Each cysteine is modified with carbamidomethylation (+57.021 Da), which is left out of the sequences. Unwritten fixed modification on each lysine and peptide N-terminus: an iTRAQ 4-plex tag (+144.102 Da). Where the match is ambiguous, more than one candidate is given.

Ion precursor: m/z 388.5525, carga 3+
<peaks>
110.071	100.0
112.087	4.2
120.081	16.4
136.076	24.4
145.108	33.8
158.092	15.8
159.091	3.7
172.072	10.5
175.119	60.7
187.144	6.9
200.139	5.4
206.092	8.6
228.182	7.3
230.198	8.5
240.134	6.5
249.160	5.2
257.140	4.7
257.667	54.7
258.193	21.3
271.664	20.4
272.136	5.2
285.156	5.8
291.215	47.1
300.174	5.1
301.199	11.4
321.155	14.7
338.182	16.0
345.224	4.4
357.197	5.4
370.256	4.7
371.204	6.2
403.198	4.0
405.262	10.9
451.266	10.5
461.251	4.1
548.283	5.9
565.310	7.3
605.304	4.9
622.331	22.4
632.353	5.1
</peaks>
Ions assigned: 175.12 = y1+ +R, 338.18 = y2+ +Y, 451.27 = y3+ +L, 565.31 = y4+ +N, 622.33 = y5+ +G, 258.19 = b1+ +I, 405.26 = b2+ +F, 271.66 = b3++ +H, 300.17 = b4++ +G, 357.20 = b5++ +N, 158.09 = y1-NH3+, 321.16 = y2-NH3+, 548.28 = y4-NH3+, 605.30 = y5-NH3+, 230.20 = a1+, 172.07 = internal GN, 285.16 = internal GNL, 110.07 = imm. H, 112.09 = imm. R-NH3, 120.08 = imm. F, 136.08 = imm. Y, 145.11 = whole tag
Best candidate: IFHGNLYR (prob. 99%)
Share of listed intensity explained: 69%; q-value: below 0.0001; Organism: Mus musculus; Precursor neutral mass: 1162.636 Da; Order not shown by the fragments: none

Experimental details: Sample: Mus musculus. enzyme=trypsin. The experiment used Q Exactive as its mass spectrometer.